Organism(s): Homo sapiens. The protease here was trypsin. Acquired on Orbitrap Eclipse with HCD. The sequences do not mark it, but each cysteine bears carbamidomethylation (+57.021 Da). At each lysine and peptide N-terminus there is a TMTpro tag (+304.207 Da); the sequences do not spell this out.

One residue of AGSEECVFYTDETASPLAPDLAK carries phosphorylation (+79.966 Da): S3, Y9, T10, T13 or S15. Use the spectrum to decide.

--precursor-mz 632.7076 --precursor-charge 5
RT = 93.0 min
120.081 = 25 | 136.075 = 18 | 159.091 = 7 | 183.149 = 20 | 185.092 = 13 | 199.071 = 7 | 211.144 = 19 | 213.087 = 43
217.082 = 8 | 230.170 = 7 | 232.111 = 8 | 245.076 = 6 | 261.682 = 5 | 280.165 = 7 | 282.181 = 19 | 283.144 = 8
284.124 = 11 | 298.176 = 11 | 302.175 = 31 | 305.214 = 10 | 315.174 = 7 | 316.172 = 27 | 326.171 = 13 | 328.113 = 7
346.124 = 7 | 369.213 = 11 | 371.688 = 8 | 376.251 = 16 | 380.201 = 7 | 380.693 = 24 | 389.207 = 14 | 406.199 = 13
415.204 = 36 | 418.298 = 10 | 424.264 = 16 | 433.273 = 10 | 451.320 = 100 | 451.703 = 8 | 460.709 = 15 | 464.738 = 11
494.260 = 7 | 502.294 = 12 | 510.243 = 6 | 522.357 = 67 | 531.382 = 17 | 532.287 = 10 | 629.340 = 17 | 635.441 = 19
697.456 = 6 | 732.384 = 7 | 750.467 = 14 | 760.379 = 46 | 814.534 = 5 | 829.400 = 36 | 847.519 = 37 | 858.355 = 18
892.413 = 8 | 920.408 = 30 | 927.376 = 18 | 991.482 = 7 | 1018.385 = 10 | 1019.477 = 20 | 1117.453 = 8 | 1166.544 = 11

The ion evidence from b5 at 858.355, b6 at 1018.385 and b7 at 1117.453 matches a modified S3 and not a modification on Y9. Putting the modification on S3 matches b5 at 858.355, b6 at 1018.385 and b7 at 1117.453; putting it on T10 does not. There is a fit between b5 at 858.355, b6 at 1018.385 and b7 at 1117.453 and S3, and none between b5 at 858.355, b6 at 1018.385 and b7 at 1117.453 and T13. AGS(ph)EECVFYTDETASPLAPDLAK, modified at S3.

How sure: 0.99
Fragment matches: 451.320 = y1 | 522.357 = y2 | 760.379 = b5-H3PO4 | 213.087 = int PD | 847.519 = y5 | 920.408 = b6-H3PO4 | 120.081 = immonium F | 1019.477 = b7-H3PO4 | 183.149 = int PL-CO | 211.144 = int PL | 635.441 = y3 | 282.181 = int PLA | 136.075 = immonium Y | 858.355 = b5 | 376.251 = b1 | 424.264 = y5++ | 750.467 = y4 | 185.092 = int SP | 326.171 = int PDL | 502.294 = b3-H3PO4 | 1166.544 = b8-H3PO4 | 298.176 = int SPL | 369.213 = int ASPL | 284.124 = int APD | 1018.385 = b6 | 433.273 = b2 | 305.214 = whole tag | 217.082 = int TD | 1117.453 = b7 | 328.113 = int TDE-H2O | 494.260 = int PLAPD | 280.165 = int SPL-H2O | 199.071 = int TD-H2O | 346.124 = int TDE | 245.076 = int DE | 261.682 = y2++